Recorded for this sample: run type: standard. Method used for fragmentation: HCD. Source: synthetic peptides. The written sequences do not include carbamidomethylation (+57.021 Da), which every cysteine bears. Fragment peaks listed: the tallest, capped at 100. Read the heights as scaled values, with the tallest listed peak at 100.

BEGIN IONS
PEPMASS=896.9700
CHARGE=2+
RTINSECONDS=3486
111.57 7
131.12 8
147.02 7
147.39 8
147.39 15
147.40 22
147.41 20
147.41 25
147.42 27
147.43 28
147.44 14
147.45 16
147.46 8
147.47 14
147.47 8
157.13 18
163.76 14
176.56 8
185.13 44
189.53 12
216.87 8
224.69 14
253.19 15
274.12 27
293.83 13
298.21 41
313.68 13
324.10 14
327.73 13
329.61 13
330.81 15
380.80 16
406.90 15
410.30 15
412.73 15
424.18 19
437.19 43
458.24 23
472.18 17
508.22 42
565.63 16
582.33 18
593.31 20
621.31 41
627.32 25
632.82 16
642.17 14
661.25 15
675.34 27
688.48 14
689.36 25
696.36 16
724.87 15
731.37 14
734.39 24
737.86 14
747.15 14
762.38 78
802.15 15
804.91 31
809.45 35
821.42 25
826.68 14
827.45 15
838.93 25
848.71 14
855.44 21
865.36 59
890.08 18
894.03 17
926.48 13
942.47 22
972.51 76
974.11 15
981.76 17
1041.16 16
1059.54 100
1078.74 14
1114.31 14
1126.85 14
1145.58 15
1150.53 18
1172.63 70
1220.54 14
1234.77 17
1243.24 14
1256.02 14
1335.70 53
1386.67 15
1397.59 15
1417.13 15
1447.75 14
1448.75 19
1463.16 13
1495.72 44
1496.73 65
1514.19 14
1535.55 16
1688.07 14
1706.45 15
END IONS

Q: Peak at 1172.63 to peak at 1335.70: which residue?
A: The distance between the peaks is 163.07, which fits the residue mass of tyrosine (Y), 163.06.

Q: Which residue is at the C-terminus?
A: Valine [V].

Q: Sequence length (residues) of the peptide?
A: It contains 15 residues.

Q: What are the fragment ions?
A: 582.33 = y5+; 696.36 = y6+ +N; 809.45 = y7+ +L; 972.51 = y8+ +Y; 1059.54 = y9+ +S; 1172.63 = y10+ +I; 1335.70 = y11+ +Y; 1495.72 = y12+ +C; 804.91 = y13++ +I; 185.13 = b2+ +LA; 298.21 = b3+ +I; 458.24 = b4+ +C; 621.31 = b5+ +Y; 734.39 = b6+ +I; 821.42 = b7+ +S; 1447.75 = b12+; 157.13 = a2+; 593.31 = a5+; 437.19 = internal-ICY; 508.22 = internal-AICY; 1448.75 = b12+ isotope; 1496.73 = y12+ isotope

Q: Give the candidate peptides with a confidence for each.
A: LAICYISYLNHVLDV [0.99]

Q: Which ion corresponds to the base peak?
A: m/z 1059.54 represents y9+, namely the last 9 residues (SYLNHVLDV), charge 1+.

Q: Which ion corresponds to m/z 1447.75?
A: At m/z 1447.75: b12+, corresponding to the first 12 residues (LAICYISYLNHV), charge 1+.

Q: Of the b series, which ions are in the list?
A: b2, b3, b4, b5, b6, b7 and b12.

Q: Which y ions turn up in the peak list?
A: y5, y6, y7, y8, y9, y10, y11, y12 and y13.